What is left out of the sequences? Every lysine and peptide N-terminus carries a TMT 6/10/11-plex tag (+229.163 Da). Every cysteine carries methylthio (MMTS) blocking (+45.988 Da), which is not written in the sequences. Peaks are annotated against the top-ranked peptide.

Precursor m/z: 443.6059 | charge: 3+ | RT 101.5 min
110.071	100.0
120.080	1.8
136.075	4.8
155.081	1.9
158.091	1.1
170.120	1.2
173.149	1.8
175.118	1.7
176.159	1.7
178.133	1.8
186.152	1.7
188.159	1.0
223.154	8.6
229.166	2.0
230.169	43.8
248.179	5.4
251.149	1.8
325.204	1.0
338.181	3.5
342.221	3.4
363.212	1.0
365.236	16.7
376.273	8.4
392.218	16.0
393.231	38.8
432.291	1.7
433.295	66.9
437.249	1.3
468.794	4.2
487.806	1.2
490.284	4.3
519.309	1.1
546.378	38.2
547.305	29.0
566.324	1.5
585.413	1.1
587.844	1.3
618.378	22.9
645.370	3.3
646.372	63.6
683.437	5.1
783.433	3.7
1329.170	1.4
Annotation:
immonium H: 110.071
immonium Y: 136.075
internal-PG: 155.081
internal-HI-CO: 223.154
intact tag: 230.169
internal-HI: 251.149
y4(2+): 342.221
a1: 365.236
y1: 376.273
b5(2+): 392.218
b1: 393.231
y2: 433.295
y7(2+): 468.794
b2: 490.284
a3: 519.309
y3: 546.378
b3: 547.305
a4: 618.378
b4: 646.372
y4: 683.437
b5: 783.433
Match: YPGVHIGK (0.99)
PTMs: only the fixed ones
Formula: C57[13C]8H103N13[15N]2O14
Mass error: -4.5 ppm
Bonds covered: 7 of 7
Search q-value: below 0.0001
Protein: Procollagen-lysine,2-oxoglutarate 5-dioxygenase 2 (Plod2, Q811A3)
Protein's organism: Rattus norvegicus
Neutral mass: 1327.796 Da
Residues the ladder does not order: none

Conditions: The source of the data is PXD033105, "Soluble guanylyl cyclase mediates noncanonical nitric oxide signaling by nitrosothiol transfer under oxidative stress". The study's record names Mus musculus and Rattus norvegicus. The proteins had been digested by trypsin. MS instrument: Q Exactive HF.